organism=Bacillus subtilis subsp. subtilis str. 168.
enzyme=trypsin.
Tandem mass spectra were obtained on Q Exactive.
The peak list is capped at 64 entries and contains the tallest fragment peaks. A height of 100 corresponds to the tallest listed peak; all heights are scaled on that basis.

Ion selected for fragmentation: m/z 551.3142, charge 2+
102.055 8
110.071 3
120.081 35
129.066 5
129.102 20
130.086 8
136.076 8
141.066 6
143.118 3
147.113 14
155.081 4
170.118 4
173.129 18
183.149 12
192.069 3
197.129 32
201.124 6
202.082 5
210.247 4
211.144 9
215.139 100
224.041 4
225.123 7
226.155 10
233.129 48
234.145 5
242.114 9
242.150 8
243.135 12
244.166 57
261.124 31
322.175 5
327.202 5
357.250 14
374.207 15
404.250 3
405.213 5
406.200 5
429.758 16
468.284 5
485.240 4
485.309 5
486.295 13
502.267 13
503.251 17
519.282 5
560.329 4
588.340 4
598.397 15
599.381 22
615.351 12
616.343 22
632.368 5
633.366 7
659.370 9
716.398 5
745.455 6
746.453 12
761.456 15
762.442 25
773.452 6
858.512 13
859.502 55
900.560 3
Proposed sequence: ELPYLQ(+0.98)LPK
How sure: probable
Could also be: ELPYLQLPK selected as M+1 [outside chance]
PTMs: deamidation on Q6
Elemental formula: C53H84N10O15
Calculated mass: 1100.6118 Da
Matched intensity: 64%
Measured neutral mass: 1100.614 Da
Residues the ladder does not order: E1-L2
Ion assignments (best match):
a1: 102.055
y1-H2O: 129.102
y1-NH3: 130.086
imm(Y): 136.076
y1: 147.113
internal LP-CO: 183.149
internal LP: 211.144
a2: 215.139
b2-H2O: 225.123
y2-H2O: 226.155
internal PY-CO: 233.129
b2: 243.135
y2: 244.166
internal PY: 261.124
b3-H2O: 322.175
y3: 357.250
internal LPY: 374.207
internal YLQ(+0.98): 406.200
y4-H2O: 468.284
b4-H2O: 485.240
y4: 486.295
b4: 503.251
internal YLQ(+0.98)L: 519.282
a5: 588.340
y5: 599.381
b5: 616.343
y6: 762.442
y7: 859.502